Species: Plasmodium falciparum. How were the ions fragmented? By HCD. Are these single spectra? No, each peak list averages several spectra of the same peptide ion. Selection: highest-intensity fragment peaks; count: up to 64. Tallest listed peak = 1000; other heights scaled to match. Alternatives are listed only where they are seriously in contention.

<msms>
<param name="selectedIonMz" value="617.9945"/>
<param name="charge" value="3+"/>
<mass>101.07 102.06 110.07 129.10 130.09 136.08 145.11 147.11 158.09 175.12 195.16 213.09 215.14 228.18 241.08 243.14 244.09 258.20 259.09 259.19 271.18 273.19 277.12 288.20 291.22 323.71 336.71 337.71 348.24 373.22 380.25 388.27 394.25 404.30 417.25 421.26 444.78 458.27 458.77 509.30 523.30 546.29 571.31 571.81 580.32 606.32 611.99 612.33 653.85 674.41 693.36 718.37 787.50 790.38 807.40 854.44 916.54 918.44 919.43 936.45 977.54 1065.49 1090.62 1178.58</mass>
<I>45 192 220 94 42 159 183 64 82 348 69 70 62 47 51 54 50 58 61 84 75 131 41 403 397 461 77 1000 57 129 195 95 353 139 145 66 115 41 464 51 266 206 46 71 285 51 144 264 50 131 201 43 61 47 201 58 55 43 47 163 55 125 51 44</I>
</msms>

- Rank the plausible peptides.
  [iTRAQ4plex]-K[iTRAQ4plex]QELEENFEELR - high, 99%

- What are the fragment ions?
  imm Q = 101.07, imm E = 102.06, tag ion = 145.11, y(1)-NH3 = 158.09, y(1) = 175.12, int EL-CO = 215.14, int EE-H2O = 241.08, int EL = 243.14, int EN = 244.09, int EE = 259.09, y(2)-NH3 = 271.18, b(2)²⁺ = 273.19, int FE = 277.12, y(2) = 288.20, b(3)²⁺ = 337.71, b(4)²⁺ = 394.25, y(3) = 417.25, b(5)²⁺ = 458.77, b(6)²⁺ = 523.30, y(4) = 546.29, b(7)-H2O²⁺ = 571.31, b(7)-NH3²⁺ = 571.81, b(7)²⁺ = 580.32, precursor-H2O³⁺ = 611.99, precursor-NH3³⁺ = 612.33, b(8)²⁺ = 653.85, b(3) = 674.41, y(5) = 693.36, b(9)²⁺ = 718.37, b(4) = 787.50, y(6)-NH3 = 790.38, y(6) = 807.40, b(5) = 916.54, y(7)-H2O = 918.44, y(7)-NH3 = 919.43, y(7) = 936.45, y(8) = 1065.49, y(9) = 1178.58

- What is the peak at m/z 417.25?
  m/z 417.25 is labelled y(3), which refers to the last 3 residues (ELR), charge 1+.

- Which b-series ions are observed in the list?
  b2, b3, b4, b5, b6, b7, b8 and b9.

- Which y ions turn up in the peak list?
  y1, y2, y3, y4, y5, y6, y7, y8 and y9.